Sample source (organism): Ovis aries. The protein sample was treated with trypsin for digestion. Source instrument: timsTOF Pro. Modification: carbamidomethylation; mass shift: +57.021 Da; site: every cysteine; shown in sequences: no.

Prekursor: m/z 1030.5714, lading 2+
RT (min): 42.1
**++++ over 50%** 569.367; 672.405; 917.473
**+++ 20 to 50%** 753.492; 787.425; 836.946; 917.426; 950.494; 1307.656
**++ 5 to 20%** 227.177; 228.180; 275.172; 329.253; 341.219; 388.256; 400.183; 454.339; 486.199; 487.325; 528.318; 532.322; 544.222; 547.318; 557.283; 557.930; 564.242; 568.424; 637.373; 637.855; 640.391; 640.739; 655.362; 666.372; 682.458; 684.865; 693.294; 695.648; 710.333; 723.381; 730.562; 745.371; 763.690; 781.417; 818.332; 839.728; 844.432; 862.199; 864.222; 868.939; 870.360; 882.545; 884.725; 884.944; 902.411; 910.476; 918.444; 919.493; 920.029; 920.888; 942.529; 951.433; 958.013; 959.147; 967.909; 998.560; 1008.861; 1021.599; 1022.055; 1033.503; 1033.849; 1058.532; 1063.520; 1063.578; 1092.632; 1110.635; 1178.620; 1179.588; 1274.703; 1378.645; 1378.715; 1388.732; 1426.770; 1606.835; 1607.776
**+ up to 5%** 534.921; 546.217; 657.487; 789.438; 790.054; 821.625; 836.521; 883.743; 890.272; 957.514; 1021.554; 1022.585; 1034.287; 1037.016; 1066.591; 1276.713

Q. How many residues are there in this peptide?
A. The peptide has 18 residues.

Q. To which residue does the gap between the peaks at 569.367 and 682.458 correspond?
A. Observed difference: 113.091. Matching residue: leucine or isoleucine (L/I). Residue mass: 113.084.

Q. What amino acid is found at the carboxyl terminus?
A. That is lysine (K).

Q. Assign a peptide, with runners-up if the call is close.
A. IIVKDLAEDLYDGQVLQK (very high)

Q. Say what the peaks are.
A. 227.177 -> b2, 275.172 -> y2, 341.219 -> internal QVL, 388.256 -> y3, 400.183 -> internal DGQV, 454.339 -> b4, 487.325 -> y4, 547.318 -> b10-NH3++, 569.367 -> b5, 672.405 -> y6, 682.458 -> b6, 723.381 -> b13++, 753.492 -> b7, 787.425 -> y7, 836.946 -> b15++, 917.473 -> y16++, 950.494 -> y8, 957.514 -> b17++, 958.013 -> b17++ isotope, 1021.554 -> p-H2O++, 1022.055 -> p-NH3++, 1063.578 -> y9, 1092.632 -> b10-H2O, 1110.635 -> b10, 1178.620 -> y10, 1307.656 -> y11, 1388.732 -> b12

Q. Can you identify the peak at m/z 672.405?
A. For m/z 672.405, the assignment is y6: the last 6 residues (GQVLQK), charge 1+.

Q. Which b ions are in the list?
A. b2, b4, b5, b6, b7, b10, b12, b13, b15 and b17.

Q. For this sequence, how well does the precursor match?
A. Error +3.9 ppm vs. calculated m/z 1030.5673.